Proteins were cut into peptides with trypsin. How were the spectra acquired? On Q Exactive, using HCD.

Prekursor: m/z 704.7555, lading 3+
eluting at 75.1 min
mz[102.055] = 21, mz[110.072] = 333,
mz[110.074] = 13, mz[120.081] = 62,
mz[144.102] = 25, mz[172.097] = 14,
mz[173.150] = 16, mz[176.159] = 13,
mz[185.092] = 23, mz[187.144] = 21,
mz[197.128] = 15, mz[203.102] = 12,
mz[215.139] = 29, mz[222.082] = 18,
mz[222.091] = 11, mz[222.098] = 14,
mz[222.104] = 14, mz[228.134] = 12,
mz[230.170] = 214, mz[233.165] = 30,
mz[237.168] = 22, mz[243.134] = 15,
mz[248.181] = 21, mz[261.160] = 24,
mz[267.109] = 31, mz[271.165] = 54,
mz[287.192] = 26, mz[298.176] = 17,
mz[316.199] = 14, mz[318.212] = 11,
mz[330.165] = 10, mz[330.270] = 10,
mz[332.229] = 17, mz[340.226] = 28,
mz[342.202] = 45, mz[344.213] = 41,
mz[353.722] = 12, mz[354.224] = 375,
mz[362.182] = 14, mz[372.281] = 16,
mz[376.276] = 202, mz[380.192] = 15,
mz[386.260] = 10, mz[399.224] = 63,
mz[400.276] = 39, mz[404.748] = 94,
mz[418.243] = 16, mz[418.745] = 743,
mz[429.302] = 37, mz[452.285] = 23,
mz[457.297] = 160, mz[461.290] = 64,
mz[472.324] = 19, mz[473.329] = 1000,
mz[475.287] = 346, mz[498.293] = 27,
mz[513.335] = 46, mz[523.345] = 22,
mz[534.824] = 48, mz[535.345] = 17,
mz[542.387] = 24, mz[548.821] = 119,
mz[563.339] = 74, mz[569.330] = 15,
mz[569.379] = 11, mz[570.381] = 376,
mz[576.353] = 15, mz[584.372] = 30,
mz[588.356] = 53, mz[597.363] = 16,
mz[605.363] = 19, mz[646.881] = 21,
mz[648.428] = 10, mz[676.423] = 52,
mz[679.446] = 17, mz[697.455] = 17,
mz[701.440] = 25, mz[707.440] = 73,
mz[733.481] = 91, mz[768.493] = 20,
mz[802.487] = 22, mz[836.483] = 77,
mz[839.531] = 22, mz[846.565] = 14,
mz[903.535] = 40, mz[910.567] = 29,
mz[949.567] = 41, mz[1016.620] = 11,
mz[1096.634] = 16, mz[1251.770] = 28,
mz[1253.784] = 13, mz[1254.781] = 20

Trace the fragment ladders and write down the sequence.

Precursor m/z 704.7555, charge 3+, neutral mass 2111.245 Da.

y series read C-terminus first; origin at water plus a proton (19.018):
y1 376.276: +357.258 = K(+229.16)
y2 473.329: +97.053 = P
y3 588.356: +115.027 = D
y4 701.440: +113.084 = L/I
y5 802.487: +101.047 = T
y6 903.535: +101.048 = T
y7 1016.620: +113.085 = L/I
How far from the last y ion to MH+? 1095.63 = a gap that this step does not resolve

b series, read from the N-terminus, starting from a proton (1.007):
b1 344.213: +343.206 = N with the terminal +229.16
b2 457.297: +113.084 = L/I
b3 570.381: +113.084 = L/I
b4 707.440: +137.059 = H
b5 836.483: +129.043 = E
b6 949.567: +113.084 = L/I
b7 1096.634: +147.067 = F

Record: peptide [TMT6plex]-NIIHELFLTTLDPK[TMT6plex], matched; mass 2111.240 Da, calculated. The mass differences alone cannot distinguish L from I.

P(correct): 99%
Fragment annotation: 102.055 -> imm E, 110.072 -> imm H, 120.081 -> imm F, 185.092 -> internal-TT-H2O, 187.144 -> internal-LT-CO, 197.128 -> internal-LT-H2O, 203.102 -> internal-TT, 215.139 -> internal-LT, 230.170 -> intact tag, 233.165 -> internal-LF-CO, 237.168 -> y2++, 243.134 -> internal-EL, 261.160 -> internal-LF, 267.109 -> internal-HE, 330.165 -> internal-TLD, 344.213 -> b1, 354.224 -> b4++, 362.182 -> internal-IHE-H2O, 376.276 -> y1, 380.192 -> internal-IHE, 418.745 -> b5++, 429.302 -> a2, 457.297 -> b2, 473.329 -> y2, 475.287 -> b6++, 542.387 -> a3, 548.821 -> b7++, 570.381 -> b3, 588.356 -> y3, 605.363 -> b8++, 646.881 -> b9-H2O++, 679.446 -> a4, 701.440 -> y4, 707.440 -> b4, 802.487 -> y5, 836.483 -> b5, 903.535 -> y6, 949.567 -> b6, 1016.620 -> y7, 1096.634 -> b7